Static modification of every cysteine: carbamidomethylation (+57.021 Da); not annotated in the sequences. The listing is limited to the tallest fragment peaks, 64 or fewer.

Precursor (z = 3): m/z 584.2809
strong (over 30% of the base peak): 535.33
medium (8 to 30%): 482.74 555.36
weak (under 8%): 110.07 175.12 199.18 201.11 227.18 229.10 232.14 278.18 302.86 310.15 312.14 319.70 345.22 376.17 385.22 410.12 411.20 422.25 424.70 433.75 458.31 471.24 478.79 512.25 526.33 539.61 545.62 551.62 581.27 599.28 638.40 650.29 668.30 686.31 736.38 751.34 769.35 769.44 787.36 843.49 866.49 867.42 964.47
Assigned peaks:
* 175.12 = y1
* 232.14 = y2
* 345.22 = y3
* 458.31 = y4
* 555.36 = y5
* 278.18 = y5++
* 736.38 = y6
* 867.42 = y7
* 964.47 = y8
* 482.74 = y8++
* 310.15 = b3
* 411.20 = b4
* 512.25 = b5
* 599.28 = b6
* 686.31 = b7
* 787.36 = b8
* 638.40 = y6-H3PO4
* 319.70 = y6-H3PO4++
* 769.44 = y7-H3PO4
* 385.22 = y7-H3PO4++
* 866.49 = y8-H3PO4
* 433.75 = y8-H3PO4++
* 581.27 = b6-H2O
* 668.30 = b7-H2O
* 769.35 = b8-H2O
* 751.34 = b14-H2O++
* 551.62 = prec-H3PO4+++
* 199.18 = internal LL-CO
* 201.11 = internal PM-CO
* 227.18 = internal LL
* 229.10 = internal PM
* 410.12 = internal PMT(ph)
* 110.07 = imm(H)
Matches:
  ATHTTSSTPMT(ph)PLLGR (prob. 99%)
Molecular formula: C70H120N21O27PS; Cleavages seen: 13 of 15; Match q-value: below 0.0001; Protein match: Voltage-dependent L-type calcium channel subunit beta-4 (CACNB4, O00305); Protein positions: 401-416; Stretches of unproven order: A1-H3

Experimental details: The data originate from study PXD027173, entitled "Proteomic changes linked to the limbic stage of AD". The sample originates from Homo sapiens. The sample: material: brain tissue, entorhinal cortex; clinical group: Alzheimer's disease (Braak stage III-IV); extract: Fe(III)-IMAC phosphopeptide enrichment. Protein digestion was performed with trypsin. For these measurements the instrument was Q Exactive HF and fragmentation was done by HCD.